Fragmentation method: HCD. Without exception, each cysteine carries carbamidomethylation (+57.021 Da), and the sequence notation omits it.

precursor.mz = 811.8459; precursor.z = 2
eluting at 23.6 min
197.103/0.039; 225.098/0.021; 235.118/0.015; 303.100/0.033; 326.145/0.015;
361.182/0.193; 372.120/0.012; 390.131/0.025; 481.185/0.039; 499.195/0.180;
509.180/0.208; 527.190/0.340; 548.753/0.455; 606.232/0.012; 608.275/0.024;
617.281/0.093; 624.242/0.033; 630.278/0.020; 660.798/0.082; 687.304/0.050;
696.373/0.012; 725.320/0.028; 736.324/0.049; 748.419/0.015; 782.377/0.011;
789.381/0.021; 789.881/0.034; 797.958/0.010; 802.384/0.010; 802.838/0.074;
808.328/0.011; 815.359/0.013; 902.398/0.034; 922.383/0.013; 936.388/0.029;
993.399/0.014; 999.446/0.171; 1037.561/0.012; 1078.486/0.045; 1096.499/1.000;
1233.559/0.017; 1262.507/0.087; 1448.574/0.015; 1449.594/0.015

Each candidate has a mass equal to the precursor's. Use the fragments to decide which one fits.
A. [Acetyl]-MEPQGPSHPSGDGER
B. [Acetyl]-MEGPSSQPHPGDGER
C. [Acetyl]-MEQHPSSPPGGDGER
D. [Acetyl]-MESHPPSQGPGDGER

D fits best.

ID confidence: 99%
Peak labels: 361.182 -> y3+; 630.278 -> y6+; 687.304 -> y7+; 815.359 -> y8+; 902.398 -> y9+; 999.446 -> y10+; 1096.499 -> y11+; 548.753 -> y11++; 1233.559 -> y12+; 617.281 -> y12++; 660.798 -> y13++; 725.320 -> y14++; 303.100 -> b2+; 390.131 -> b3+; 527.190 -> b4+; 624.242 -> b5+; 808.328 -> b7+; 936.388 -> b8+; 993.399 -> b9+; 1262.507 -> b12+; 1448.574 -> b14+; 1078.486 -> y11-H2O+; 608.275 -> y12-H2O++; 372.120 -> b3-H2O+; 509.180 -> b4-H2O+; 606.232 -> b5-H2O+; 499.195 -> a4+; 802.838 -> precursor-H2O++; 197.103 -> SH-CO internal; 225.098 -> SH internal; 235.118 -> HP internal